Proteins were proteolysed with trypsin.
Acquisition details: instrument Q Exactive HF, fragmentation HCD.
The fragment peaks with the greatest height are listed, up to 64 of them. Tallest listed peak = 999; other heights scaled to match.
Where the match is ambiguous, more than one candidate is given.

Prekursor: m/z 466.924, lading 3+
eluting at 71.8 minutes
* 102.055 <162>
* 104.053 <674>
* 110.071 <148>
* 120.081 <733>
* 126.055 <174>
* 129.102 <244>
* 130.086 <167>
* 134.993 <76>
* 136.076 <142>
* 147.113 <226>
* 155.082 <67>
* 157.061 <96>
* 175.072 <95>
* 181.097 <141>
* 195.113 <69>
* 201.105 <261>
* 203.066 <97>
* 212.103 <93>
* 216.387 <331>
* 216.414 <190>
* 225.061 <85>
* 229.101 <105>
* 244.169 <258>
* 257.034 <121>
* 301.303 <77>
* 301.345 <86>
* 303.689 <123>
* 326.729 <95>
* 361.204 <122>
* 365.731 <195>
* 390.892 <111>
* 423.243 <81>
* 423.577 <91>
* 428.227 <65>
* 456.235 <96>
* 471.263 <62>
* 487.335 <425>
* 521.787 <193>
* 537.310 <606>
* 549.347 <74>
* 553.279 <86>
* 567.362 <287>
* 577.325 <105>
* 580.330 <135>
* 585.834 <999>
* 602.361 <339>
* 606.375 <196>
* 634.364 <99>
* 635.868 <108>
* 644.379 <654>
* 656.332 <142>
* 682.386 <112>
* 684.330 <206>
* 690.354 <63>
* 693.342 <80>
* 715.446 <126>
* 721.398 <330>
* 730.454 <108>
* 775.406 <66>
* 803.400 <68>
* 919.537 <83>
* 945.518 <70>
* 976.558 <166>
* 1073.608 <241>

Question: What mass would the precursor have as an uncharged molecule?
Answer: 1397.750 Da; that is (m/z − 1.00728) times 3.

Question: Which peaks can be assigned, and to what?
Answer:
104.05: immonium M
120.08: immonium F
129.10: y1-H2O
130.09: y1-NH3
147.11: y1
155.08: internal PG
195.11: internal PP
201.11: a2
212.10: internal PGG
229.10: b2
244.17: y4^2+
390.89: y11^3+
423.24: y7-NH3^2+
487.34: y4
537.31: y10^2+
553.28: internal PPPGGF
577.33: y11-NH3^2+
585.83: y11^2+
602.36: y5
634.36: y12^2+
715.45: y6
919.54: y8
976.56: y9
1073.61: y10

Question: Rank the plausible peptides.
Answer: MPPPGGFLDARLK
Probability correct: 0.99
Next best: n/a